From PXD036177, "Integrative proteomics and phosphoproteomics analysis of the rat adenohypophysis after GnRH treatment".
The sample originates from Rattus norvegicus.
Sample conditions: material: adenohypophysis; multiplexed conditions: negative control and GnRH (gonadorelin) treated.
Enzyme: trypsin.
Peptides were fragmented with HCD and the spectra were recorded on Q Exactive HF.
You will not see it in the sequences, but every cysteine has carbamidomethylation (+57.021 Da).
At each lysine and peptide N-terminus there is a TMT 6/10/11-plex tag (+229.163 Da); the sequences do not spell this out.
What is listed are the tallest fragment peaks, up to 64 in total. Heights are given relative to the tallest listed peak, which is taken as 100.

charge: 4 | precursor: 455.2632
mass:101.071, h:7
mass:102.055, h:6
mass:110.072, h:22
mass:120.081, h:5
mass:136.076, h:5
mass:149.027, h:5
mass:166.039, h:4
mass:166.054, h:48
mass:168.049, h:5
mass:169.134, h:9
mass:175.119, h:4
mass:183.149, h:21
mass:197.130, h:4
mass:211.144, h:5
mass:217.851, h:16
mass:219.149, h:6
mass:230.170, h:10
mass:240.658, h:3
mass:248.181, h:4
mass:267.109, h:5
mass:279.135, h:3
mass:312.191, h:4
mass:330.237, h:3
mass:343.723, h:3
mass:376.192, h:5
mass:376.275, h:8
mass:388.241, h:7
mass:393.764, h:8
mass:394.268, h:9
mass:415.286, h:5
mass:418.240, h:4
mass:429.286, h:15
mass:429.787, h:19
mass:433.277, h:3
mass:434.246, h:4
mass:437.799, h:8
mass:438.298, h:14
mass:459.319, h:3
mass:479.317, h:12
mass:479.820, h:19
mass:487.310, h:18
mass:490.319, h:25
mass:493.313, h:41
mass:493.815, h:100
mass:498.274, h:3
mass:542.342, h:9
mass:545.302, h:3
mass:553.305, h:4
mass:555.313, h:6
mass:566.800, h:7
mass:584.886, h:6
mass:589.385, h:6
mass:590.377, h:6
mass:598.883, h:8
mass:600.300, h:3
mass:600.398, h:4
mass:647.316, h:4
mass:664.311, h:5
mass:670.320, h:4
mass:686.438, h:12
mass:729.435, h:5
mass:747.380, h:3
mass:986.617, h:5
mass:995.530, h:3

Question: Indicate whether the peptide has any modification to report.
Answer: No modification to report.

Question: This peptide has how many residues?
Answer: 12 residues long.

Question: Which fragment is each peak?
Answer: 102.055 immonium E; 110.072 immonium H; 230.170 tag ion; 343.723 y4^2+; 376.275 y1; 388.241 b2; 459.319 a3; 487.310 b3; 490.319 y2; 498.274 b7^2+; 545.302 y7^2+; 566.800 b8^2+; 589.385 y3; 600.398 b4; 686.438 y4; 729.435 b5; 995.530 b7

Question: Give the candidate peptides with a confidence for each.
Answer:
#1 TGVIEHEHPVNK: 99%

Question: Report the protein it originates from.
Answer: Disabled homolog 2 (Dab2, O88797), residues 109 to 120.